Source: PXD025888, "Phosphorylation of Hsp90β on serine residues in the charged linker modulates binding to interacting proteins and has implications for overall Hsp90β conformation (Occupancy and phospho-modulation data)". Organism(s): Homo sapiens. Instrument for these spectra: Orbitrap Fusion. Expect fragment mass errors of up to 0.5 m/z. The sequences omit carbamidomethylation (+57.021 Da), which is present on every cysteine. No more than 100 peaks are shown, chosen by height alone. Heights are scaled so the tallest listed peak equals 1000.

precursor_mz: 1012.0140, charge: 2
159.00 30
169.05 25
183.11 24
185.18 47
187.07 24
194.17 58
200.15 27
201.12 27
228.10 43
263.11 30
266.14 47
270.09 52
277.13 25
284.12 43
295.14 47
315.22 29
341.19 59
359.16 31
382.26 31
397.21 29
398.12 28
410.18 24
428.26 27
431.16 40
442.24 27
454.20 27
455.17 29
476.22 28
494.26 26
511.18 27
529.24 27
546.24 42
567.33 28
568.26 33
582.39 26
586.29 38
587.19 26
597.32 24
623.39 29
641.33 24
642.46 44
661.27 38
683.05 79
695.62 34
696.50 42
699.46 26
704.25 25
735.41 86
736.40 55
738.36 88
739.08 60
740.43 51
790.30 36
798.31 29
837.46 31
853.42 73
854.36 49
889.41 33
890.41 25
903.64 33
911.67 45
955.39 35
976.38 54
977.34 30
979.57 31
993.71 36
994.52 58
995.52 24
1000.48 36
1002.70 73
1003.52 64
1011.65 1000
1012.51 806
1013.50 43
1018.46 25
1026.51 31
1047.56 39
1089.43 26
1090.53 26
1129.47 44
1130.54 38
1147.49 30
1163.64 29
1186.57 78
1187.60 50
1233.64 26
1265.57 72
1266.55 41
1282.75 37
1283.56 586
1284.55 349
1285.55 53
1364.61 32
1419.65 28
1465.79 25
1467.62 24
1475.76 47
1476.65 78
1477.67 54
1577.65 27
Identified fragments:
1283.56,y11
1284.55,y11 isotope
1186.57,y10
1476.65,y13
1265.57,y11-H2O
739.08,y13++
341.19,b4-H2O
976.38,y8
270.09,b3-H2O
740.43,b8
1187.60,y10 isotope
266.14,y2-H2O
284.12,y2
546.24,y4
431.16,y3
1047.56,b11
586.29,b7-H2O
661.27,y5
790.30,y6
955.39,y18++
889.41,y7
837.46,b9
359.16,b4
977.34,y8 isotope
1419.65,y12
201.12,b2
428.26,b5-H2O
1089.43,y9
1233.64,b13
183.11,b2-H2O
Peptide call: LSSASTGK[Label:13C(6)15N(2)]PPLSVEDDFEK[Label:13C(6)15N(2)]
Est. probability: 0.99
PTMs: a heavy SILAC label on K8 and a heavy SILAC label on K19
Elemental formula: C75[13C]12H139N17[15N]4O33
Monoisotopic mass: 2022.0128 Da
Matched intensity: 33%
Measured neutral mass: 2022.013 Da